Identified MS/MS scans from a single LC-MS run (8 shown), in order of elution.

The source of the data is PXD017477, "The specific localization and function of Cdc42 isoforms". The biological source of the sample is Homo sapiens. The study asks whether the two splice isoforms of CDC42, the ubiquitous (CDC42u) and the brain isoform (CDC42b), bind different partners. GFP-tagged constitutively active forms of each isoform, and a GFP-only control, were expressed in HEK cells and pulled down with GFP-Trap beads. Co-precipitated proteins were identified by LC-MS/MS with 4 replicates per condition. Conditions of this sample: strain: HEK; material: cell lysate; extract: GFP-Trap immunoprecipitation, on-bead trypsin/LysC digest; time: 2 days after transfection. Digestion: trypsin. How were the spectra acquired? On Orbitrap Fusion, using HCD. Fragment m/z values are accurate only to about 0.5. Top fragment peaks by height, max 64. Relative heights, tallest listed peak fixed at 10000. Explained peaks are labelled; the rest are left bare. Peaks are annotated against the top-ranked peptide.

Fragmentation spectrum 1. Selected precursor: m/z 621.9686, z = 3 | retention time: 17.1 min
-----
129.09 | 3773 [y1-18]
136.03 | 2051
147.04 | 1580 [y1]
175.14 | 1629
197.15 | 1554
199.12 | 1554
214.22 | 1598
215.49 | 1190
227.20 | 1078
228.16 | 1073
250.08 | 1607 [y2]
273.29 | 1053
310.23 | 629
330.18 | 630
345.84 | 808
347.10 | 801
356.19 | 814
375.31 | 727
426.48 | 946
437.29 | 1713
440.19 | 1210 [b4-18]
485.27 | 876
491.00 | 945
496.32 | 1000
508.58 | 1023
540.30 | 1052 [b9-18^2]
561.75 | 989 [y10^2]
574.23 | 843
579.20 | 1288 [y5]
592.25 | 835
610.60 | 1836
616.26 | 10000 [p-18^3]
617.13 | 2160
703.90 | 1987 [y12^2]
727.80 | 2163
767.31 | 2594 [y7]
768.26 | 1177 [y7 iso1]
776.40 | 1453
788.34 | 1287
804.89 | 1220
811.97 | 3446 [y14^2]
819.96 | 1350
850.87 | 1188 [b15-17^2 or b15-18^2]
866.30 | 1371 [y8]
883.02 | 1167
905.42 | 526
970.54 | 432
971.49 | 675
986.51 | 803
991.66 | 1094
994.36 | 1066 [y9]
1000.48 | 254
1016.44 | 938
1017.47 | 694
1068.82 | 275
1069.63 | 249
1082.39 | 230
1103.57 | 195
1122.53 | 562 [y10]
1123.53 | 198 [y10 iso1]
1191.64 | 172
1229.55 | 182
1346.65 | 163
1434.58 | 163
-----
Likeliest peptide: QLTDFHKQVTSAEECK (90%)

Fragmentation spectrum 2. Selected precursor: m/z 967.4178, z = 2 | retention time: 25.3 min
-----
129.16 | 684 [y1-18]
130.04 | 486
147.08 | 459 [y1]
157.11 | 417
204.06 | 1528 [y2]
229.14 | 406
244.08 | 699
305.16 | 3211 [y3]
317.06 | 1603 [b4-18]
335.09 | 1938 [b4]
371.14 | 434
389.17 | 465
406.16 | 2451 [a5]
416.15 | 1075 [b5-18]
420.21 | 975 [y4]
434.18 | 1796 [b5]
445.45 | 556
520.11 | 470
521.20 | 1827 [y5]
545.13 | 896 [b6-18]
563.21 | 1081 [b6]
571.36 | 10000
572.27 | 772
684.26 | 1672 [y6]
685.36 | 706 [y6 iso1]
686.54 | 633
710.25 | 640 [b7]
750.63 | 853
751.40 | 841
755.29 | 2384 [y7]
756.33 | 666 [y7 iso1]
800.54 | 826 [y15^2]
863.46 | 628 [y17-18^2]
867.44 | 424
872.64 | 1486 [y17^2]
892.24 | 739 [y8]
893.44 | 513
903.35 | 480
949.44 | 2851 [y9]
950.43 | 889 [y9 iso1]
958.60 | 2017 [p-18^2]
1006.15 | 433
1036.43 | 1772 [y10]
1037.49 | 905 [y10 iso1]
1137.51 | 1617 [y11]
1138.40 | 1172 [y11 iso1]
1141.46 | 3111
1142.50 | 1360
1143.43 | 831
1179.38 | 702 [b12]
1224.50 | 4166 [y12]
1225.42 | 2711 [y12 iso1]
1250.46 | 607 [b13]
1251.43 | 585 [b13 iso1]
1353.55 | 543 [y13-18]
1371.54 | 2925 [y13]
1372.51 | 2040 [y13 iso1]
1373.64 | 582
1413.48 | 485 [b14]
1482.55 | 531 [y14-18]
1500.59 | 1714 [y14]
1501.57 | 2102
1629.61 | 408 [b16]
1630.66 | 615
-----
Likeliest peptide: SCSGVEFSTSGHAYTDTGK (90%)

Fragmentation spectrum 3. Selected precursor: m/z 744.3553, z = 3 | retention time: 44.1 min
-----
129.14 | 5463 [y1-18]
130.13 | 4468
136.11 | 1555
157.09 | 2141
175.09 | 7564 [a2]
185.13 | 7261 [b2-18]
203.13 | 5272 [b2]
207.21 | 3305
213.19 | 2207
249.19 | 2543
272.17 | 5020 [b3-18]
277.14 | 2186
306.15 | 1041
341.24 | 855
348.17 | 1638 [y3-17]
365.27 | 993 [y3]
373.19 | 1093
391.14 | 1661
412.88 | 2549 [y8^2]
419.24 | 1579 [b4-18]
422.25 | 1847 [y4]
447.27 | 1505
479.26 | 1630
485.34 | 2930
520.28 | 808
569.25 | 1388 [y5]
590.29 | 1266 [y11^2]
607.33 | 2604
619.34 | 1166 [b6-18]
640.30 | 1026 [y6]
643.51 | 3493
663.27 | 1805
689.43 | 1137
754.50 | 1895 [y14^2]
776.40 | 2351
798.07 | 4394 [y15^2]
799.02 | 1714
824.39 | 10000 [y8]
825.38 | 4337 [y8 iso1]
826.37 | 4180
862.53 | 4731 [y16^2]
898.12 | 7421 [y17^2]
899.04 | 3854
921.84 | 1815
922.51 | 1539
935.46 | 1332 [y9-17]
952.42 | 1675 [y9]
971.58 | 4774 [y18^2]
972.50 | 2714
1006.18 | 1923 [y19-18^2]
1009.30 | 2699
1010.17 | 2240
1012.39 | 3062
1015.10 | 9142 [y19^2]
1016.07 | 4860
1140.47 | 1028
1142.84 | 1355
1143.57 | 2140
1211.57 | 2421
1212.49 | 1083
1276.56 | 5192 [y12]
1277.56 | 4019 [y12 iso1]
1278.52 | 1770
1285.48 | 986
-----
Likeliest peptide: TTSFAESCKPVQQPSAFGSMK (90%)

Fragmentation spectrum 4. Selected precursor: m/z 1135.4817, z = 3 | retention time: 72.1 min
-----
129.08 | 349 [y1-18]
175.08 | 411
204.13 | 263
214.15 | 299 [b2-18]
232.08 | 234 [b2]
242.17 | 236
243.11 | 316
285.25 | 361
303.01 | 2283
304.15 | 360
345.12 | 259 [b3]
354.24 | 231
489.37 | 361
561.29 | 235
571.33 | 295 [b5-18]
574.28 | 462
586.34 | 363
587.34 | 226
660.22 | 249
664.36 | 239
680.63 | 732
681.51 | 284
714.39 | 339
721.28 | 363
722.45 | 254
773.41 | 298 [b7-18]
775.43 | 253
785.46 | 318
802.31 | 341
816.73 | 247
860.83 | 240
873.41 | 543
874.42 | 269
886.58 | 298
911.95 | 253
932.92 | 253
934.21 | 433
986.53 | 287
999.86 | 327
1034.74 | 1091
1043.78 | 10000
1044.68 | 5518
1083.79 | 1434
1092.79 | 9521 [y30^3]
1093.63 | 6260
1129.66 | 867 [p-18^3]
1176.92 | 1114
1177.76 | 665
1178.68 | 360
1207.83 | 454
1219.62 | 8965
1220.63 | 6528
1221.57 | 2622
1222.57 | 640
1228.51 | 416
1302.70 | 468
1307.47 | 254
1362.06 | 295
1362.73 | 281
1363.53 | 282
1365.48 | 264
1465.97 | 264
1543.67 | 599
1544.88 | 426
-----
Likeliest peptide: QCLEDSDAGASNEYDSSPAAWNKEDFPWSGK (90%)

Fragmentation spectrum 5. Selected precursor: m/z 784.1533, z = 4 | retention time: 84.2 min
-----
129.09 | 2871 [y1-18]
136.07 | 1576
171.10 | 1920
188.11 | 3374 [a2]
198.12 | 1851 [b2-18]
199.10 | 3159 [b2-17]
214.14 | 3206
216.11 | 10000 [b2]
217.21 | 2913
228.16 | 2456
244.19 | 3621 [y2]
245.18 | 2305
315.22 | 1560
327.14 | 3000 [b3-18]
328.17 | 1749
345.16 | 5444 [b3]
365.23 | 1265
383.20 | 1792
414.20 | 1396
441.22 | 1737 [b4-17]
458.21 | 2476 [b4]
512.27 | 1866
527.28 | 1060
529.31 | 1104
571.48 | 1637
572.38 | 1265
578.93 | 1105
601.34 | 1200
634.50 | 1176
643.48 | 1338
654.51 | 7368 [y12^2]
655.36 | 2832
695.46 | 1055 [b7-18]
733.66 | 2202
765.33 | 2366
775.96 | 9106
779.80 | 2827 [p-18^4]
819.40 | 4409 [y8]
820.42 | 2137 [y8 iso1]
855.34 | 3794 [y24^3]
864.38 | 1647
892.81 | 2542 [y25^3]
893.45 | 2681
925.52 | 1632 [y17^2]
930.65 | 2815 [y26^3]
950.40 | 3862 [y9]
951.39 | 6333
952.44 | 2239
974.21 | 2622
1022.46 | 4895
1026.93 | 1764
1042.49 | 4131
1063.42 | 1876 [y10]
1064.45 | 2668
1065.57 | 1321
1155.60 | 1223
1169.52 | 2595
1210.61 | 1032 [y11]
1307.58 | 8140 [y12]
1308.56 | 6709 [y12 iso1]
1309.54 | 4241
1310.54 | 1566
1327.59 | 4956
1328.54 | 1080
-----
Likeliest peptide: NTEILAALKENSSEVVQPFLMGCGTKEPK (90%)

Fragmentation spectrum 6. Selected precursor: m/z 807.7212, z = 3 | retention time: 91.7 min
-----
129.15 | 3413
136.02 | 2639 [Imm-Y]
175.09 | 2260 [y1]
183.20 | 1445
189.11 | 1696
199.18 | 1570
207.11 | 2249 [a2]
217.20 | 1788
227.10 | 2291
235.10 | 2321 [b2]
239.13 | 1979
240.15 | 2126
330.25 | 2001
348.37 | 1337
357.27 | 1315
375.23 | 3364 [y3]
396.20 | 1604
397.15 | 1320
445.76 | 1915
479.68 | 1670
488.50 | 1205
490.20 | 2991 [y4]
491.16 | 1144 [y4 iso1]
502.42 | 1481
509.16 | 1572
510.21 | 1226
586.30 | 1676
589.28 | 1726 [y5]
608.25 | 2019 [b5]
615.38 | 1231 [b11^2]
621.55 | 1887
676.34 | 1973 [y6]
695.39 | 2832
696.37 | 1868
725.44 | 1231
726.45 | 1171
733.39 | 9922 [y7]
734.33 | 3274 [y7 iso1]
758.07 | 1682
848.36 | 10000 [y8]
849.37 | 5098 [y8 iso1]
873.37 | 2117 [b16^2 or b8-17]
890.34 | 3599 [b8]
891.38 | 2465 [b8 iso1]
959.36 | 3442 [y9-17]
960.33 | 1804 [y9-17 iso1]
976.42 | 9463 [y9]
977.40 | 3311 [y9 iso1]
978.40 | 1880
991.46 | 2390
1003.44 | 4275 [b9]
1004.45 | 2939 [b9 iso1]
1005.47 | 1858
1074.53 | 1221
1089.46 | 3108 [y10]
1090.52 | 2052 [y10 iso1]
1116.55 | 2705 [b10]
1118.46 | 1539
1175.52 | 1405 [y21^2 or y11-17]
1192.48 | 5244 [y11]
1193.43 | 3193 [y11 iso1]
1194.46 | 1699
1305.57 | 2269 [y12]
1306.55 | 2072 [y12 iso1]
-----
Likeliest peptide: AYMQNPNAIILCIQDGSVDAER (90%)

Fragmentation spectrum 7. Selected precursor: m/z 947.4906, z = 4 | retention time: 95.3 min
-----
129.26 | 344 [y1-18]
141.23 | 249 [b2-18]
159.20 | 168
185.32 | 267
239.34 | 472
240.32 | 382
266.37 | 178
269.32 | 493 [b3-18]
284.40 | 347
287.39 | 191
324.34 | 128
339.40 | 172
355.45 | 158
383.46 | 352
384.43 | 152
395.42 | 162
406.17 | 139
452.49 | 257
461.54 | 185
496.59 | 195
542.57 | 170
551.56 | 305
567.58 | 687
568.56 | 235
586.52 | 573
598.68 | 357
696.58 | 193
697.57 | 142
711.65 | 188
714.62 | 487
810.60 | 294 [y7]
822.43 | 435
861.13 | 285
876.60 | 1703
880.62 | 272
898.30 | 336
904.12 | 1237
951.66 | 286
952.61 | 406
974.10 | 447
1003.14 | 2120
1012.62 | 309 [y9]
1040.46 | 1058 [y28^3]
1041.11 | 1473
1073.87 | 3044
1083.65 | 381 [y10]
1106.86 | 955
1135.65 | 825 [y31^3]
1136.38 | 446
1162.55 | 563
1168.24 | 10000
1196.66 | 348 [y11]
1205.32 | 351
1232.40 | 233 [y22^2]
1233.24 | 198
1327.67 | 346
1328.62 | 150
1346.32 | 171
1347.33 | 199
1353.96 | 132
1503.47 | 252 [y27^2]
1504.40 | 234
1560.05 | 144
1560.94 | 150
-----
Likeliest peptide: ASQPSVVISQVIDMRDEEFSVSSVLASDVIHASRK (90%)
Calculated mass: 3785.9258 Da
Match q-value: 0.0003
Stretches of unproven order: A1-P4, S5-V7, S9-D13, M14-V24, S27-D28, V29-K35

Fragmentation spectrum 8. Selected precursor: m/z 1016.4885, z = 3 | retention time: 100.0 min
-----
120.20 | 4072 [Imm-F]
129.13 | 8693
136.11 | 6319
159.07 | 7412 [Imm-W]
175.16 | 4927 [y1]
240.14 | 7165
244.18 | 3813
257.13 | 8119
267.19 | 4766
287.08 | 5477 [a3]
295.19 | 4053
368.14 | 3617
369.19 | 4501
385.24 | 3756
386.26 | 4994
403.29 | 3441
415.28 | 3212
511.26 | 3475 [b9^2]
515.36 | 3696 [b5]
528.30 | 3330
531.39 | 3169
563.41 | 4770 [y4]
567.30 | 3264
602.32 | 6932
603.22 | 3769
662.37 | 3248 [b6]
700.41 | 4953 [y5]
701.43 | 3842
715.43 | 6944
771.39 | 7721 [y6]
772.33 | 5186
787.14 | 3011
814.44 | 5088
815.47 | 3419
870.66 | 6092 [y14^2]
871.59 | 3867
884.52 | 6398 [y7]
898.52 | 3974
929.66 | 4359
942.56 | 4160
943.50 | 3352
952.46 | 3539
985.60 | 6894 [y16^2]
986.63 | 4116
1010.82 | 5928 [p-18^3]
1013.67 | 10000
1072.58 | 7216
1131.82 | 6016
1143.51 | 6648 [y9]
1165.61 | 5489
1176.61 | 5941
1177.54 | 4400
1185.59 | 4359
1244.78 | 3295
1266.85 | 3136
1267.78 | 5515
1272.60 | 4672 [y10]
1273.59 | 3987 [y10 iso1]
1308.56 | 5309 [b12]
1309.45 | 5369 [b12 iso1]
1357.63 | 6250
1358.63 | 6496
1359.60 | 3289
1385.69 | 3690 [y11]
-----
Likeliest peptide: KADSIFTEEGETPAWLEQMIAHTTWR (99%)
Calculated mass: 3046.4495 Da
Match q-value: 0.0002
Stretches of unproven order: K1-I5, T7-E9, E11-T12, P13-W15, Q18-M19, T23-W25